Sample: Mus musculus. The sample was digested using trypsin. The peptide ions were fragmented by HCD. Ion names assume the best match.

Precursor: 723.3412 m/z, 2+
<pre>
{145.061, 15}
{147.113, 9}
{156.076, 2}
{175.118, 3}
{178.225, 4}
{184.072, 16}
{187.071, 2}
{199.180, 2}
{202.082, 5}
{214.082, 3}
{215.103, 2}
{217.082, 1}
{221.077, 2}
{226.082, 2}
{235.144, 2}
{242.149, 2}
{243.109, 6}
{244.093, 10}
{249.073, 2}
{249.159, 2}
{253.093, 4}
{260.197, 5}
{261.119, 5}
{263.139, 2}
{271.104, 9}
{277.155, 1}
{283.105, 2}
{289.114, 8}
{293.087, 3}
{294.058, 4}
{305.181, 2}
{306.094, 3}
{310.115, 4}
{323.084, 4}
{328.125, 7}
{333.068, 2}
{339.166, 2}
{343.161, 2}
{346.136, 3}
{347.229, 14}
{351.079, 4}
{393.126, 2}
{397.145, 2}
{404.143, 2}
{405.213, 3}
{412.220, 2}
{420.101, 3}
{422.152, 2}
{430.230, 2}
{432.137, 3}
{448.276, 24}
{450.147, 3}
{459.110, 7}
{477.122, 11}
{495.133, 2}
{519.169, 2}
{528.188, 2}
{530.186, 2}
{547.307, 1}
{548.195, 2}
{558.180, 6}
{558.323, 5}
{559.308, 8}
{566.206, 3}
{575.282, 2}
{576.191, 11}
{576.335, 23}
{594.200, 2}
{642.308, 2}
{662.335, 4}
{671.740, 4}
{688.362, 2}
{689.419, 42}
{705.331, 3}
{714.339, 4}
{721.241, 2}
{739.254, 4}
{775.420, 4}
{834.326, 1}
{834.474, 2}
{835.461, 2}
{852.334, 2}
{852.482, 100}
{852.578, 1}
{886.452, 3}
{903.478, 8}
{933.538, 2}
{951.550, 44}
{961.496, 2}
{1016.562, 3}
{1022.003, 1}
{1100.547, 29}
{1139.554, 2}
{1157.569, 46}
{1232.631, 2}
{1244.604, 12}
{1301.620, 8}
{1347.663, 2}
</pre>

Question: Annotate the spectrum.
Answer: b2 145.061, y1 147.113, b3-18 184.072, b3 202.082, internal C[Methylthio]V-28 221.077, internal VY-28 235.144, internal LQ 242.149, internal C[Methylthio]V 249.073, internal YL-28 249.159, y2 260.197, a4 261.119, internal VY 263.139, b4-18 271.104, internal YL 277.155, b4 289.114, internal SGC[Methylthio] 294.058, internal GC[Methylthio]V 306.094, b5-18 328.125, b5 346.136, y3 347.229, internal GSGC[Methylthio] 351.079, internal SGC[Methylthio]V 393.126, internal YLQ 405.213, internal LQTS 430.230, y4 448.276, b6-18 477.122, b6 495.133, y5-18 558.323, y5-17 559.308, a7 566.206, b7-18 576.191, y5 576.335, b7 594.200, y12-18^2 642.308, y6 689.419, p-18^2 714.339, b8-18 739.254, y7-18 834.474, y7-17 835.461, b9-18 852.334, y7 852.482, y8-18 933.538, y8 951.550, y9 1100.547, y10-18 1139.554, y10 1157.569, y11 1244.604, y12 1301.620

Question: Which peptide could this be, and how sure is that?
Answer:
1. GSGSGC[Methylthio]VYLQTSLK	confident

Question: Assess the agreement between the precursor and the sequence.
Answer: The theoretical value, m/z 723.3418, yields a relative error of -0.8 ppm.

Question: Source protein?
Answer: Pregnancy zone protein (Pzp, Q61838), residues 1334 to 1347.